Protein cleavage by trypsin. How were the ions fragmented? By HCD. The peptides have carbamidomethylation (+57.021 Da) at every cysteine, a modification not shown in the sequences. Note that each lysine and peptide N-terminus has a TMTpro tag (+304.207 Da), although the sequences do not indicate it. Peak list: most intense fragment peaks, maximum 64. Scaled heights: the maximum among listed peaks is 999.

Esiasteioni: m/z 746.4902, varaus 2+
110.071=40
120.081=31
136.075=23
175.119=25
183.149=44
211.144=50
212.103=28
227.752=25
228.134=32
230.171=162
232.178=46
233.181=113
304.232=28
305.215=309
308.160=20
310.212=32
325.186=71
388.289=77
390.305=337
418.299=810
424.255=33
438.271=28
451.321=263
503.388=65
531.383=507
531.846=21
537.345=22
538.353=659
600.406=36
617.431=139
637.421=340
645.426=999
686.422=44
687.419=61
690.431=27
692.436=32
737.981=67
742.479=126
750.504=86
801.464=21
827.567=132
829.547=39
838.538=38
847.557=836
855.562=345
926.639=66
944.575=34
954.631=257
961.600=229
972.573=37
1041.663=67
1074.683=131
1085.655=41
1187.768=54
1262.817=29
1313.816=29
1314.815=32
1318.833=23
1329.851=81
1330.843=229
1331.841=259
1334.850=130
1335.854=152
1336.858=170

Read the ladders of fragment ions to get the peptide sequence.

Neutral precursor mass: 1490.966 Da, from m/z 746.4902 at charge 2+.

y series read C-terminus first; origin at water plus a proton (19.018):
y1 451.321: +432.303 = K(+304.21)
y2 538.353: +87.032 = S
y3 637.421: +99.068 = V
y4 750.504: +113.083 = L/I
y5 847.557: +97.053 = P
y6 961.600: +114.043 = N
y7 1074.683: +113.083 = L/I
MH+ minus the last y ion: 417.29 = L/I with the terminal +304.21

Series: b; read from: N-terminus; start: a proton (1.007):
b1 418.299: +417.292 = L/I with the terminal +304.21
b2 531.383: +113.084 = L/I
b3 645.426: +114.043 = N
b4 742.479: +97.053 = P
b5 855.562: +113.083 = L/I
b6 954.631: +99.069 = V
b7 1041.663: +87.032 = S
Going from the last b ion to the whole peptide (MH+ minus water): 432.30 = K(+304.21)

Calculated mass 1490.968 Da; matched peptide LLNPLVSK. These steps cannot tell L from I.

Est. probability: 0.90
Other contenders: ILNPLVSK (0.05)
Fragment annotation, assuming the first:
| m/z | ion |
|---|---|
| 183.149 | PL-CO internal |
| 211.144 | PL internal |
| 212.103 | NP internal |
| 228.134 | LN internal |
| 305.215 | whole tag |
| 310.212 | PLV internal |
| 325.186 | LNP internal |
| 390.305 | a1 |
| 418.299 | b1 |
| 424.255 | NPLV internal |
| 438.271 | LNPL internal |
| 451.321 | y1 |
| 503.388 | a2 |
| 531.383 | b2 |
| 538.353 | y2 |
| 617.431 | a3 |
| 637.421 | y3 |
| 645.426 | b3 |
| 737.981 | precursor-NH3^2 |
| 742.479 | b4 |
| 750.504 | y4 |
| 827.567 | a5 |
| 829.547 | y5-H2O |
| 838.538 | b5-NH3 |
| 847.557 | y5 |
| 855.562 | b5 |
| 926.639 | a6 |
| 944.575 | y6-NH3 |
| 954.631 | b6 |
| 961.600 | y6 |
| 1041.663 | b7 |
| 1074.683 | y7 |